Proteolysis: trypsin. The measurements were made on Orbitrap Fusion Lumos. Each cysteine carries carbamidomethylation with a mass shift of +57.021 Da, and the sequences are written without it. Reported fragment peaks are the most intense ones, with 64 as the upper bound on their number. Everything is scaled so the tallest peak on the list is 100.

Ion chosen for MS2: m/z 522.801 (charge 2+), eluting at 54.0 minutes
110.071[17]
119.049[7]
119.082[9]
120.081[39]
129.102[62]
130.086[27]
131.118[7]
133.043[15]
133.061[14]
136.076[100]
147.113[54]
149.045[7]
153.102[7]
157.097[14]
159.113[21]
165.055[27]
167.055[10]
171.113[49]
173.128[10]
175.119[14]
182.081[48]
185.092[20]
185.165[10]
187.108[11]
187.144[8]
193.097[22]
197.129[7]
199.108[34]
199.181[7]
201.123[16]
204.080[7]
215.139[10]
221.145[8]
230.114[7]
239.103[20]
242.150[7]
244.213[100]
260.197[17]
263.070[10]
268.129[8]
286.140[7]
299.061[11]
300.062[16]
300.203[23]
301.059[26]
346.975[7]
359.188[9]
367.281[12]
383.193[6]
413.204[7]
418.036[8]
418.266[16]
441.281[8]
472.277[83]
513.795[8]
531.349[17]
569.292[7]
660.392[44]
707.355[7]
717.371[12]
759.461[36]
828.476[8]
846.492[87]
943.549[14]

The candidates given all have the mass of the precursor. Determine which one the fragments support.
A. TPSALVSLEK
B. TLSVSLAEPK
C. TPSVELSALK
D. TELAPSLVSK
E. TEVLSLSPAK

Option C.

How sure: very strong, 99%
Fragment matches: 129.102 y1-H2O+, 130.086 y1-NH3+, 147.113 y1+, 171.113 a2+, 199.108 b2+, 260.197 y2+, 268.129 b3-H2O+, 286.140 b3+, 413.204 internal PSVE, 418.266 y4+, 472.277 y9++, 513.795 parent-H2O++, 531.349 y5+, 660.392 y6+, 759.461 y7+, 828.476 y8-H2O+, 846.492 y8+, 943.549 y9+